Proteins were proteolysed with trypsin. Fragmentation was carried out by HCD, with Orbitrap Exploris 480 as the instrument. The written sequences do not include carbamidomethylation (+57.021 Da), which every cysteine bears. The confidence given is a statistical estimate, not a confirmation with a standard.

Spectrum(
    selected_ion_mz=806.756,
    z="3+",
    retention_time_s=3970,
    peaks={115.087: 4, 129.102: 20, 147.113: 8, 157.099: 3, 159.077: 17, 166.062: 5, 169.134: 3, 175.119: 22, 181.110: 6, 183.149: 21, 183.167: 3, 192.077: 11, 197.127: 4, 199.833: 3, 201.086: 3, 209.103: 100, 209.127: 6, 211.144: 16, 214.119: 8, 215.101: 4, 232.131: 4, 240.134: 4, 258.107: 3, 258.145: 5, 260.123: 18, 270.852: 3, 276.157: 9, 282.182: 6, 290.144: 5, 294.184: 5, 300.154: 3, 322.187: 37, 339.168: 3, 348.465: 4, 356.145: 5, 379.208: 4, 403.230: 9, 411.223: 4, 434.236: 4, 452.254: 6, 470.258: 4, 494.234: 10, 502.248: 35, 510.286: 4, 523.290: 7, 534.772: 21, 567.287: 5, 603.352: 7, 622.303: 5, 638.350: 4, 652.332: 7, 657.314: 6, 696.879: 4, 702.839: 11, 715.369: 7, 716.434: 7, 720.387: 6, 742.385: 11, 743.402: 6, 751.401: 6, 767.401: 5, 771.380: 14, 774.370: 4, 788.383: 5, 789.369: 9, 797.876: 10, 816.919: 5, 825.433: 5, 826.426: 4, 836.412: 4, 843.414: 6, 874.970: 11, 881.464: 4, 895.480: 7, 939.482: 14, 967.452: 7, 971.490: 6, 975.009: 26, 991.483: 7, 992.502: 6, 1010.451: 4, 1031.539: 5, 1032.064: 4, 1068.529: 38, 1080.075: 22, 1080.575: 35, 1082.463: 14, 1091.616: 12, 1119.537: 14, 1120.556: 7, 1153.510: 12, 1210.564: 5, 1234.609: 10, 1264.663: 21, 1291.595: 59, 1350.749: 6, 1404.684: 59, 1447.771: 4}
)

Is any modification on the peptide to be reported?
Negative.

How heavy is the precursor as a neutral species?
Neutral mass = 3 × (m/z − 1.00728) = 2417.246 Da.

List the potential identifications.
TGTPLAEVQEKPVPQQGGVPEEK [99%]

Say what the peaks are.
y1 +K = 147.113, y2 +E = 276.157, y4 +PE = 502.248, y7 +GGV = 715.369, y8 +Q = 843.414, y9 +Q = 971.490, y10 +P = 1068.529, y10²⁺ = 534.772, y12 +PV = 1264.663, y13²⁺ +K = 696.879, y15²⁺ +QE = 825.433, y16²⁺ +V = 874.970, y17²⁺ +E = 939.482, y18²⁺ +A = 975.009, y19²⁺ +L = 1031.539, y20²⁺ +P = 1080.075, y20³⁺ = 720.387, b2 +TG = 159.077, b3 +T = 260.123, b5 +PL = 470.258, b13 = 1350.749, b14 +P = 1447.771, y1-H2O = 129.102, y2-H2O = 258.145, y15-NH3²⁺ = 816.919, b4-H2O = 339.168, b5-H2O = 452.254, b6-H2O = 523.290, b7-H2O = 652.332, b8-H2O = 751.401, b12-NH3 = 1234.609, a3 = 232.131, int(GGV) = 214.119, int(PLA) = 282.182, int(PVP) = 294.184, int(AEV) = 300.154, int(PEE) = 356.145, int(PLAE) = 411.223, int(PQQGGV) = 567.287, int(PLAEVQ) = 638.350, y20²⁺ isotope = 1080.575
Probable second peptide in the scan: AHIGDQCDITVLDR, charge 2, m/z 806.89; its peaks: y1 = 175.119, b2 = 209.103, b3 = 322.187, b4 = 379.208, y3 = 403.230, y5 = 603.352, y6 = 716.434, b11 = 1210.564, y11 = 1291.595, y12 = 1404.684